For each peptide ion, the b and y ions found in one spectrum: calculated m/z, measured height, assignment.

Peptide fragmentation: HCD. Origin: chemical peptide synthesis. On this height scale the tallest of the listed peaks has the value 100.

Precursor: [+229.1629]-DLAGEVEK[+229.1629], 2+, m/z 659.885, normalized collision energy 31
345.197;97.0 b1
376.276;87.0 y1
458.281;78.0 b2
505.318;48.0 y2
529.318;83.0 b3
586.340;24.0 b4
604.387;66.0 y3
715.382;81.0 b5
733.429;21.0 y4
790.451;100.0 y5
814.451;35.0 b6
861.488;81.0 y6
943.493;52.0 b7
974.572;59.0 y7

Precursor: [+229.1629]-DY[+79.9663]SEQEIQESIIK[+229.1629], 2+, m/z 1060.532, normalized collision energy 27
345.197;14.0 b1
376.276;100.0 y1
489.360;39.0 y2
588.227;10.0 b2
602.444;11.0 y3
689.476;28.0 y4
804.301;16.0 b4
818.518;15.0 y5
932.360;13.0 b5
946.577;26.0 y6
1174.487;31.0 b7
1188.704;9.0 y8
1302.545;12.0 b8
1316.762;10.0 y9
1431.588;21.0 b9
1518.620;4.0 b10
1631.704;5.0 b11
1744.788;26.0 b12

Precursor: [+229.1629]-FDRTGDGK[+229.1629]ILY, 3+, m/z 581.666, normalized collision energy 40
182.081;15.0 y1
295.165;12.0 y2
324.687;16.0 b3++
375.211;3.0 b4++
377.239;13.0 b1
403.722;5.0 b5++
461.235;100.0 b6++
489.746;6.0 b7++
492.266;38.0 b2
626.367;16.0 y9++
648.367;5.0 b3
683.880;2.0 y10++
765.507;2.0 y4
822.529;21.0 y5
921.463;7.0 b6
937.556;2.0 y6
978.484;8.0 b7
994.577;3.0 y7
1095.625;4.0 y8

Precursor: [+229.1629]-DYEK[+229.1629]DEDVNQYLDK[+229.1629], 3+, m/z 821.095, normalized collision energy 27
376.276;50.0 y1
491.303;16.7 y2
555.298;50.0 b5++
604.387;33.3 y3
677.332;100.0 b7++
726.867;16.7 b8++
767.450;16.7 y4
783.888;33.3 b9++
847.917;50.0 b10++
929.449;16.7 b11++
1043.505;16.7 b13++

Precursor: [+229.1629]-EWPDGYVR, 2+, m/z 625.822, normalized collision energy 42
175.119;64.0 y1
274.187;7.0 y2
359.213;73.0 b1
437.251;2.0 y3
494.272;100.0 y4
545.292;34.0 b2
609.299;4.0 y5
642.345;2.0 b3
706.352;14.0 y6
757.372;18.0 b4
814.393;20.0 b5
892.431;11.0 y7
977.457;5.0 b6

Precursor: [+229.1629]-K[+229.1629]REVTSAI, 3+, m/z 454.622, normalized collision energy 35
132.102;55.0 y1
203.139;18.0 y2
372.268;2.0 b2++
436.790;8.0 b3++
486.324;4.0 b4++
536.848;19.0 b5++
580.364;100.0 b6++
615.882;72.0 b7++

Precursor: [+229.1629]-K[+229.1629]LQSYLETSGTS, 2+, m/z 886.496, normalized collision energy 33
207.098;6.0 y2
452.199;3.0 y5
587.428;8.0 b1
596.379;52.0 b6++
660.900;100.0 b7++
700.512;6.0 b2
711.424;53.0 b8++
754.940;18.0 b9++
783.451;21.0 b10++
828.571;10.0 b3
833.974;11.0 b11++
915.603;7.0 b4
1078.666;13.0 b5
1191.750;13.0 b6
1320.793;15.0 b7
1421.840;3.0 b8

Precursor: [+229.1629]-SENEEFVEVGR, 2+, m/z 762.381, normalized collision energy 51
175.119;100.0 y1
232.140;29.0 y2
317.202;48.0 b1
331.209;45.0 y3
446.245;60.0 b2
460.251;8.0 y4
559.320;7.0 y5
560.288;73.0 b3
689.330;97.0 b4
706.388;7.0 y6
818.373;79.0 b5
835.431;3.0 y7
964.473;1.0 y8
965.441;10.0 b6

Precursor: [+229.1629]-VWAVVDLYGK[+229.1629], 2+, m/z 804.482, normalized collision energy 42
329.239;100.0 b1
376.276;21.0 y1
433.297;47.0 y2
515.318;54.0 b2
586.355;70.0 b3
596.361;30.0 y3
685.423;33.0 b4
709.445;30.0 y4
784.492;8.0 b5
824.472;16.0 y5
899.519;30.0 b6
923.540;13.0 y6
1012.603;5.0 b7
1022.608;6.0 y7
1093.646;6.0 y8
1175.666;1.0 b8
1279.725;5.0 y9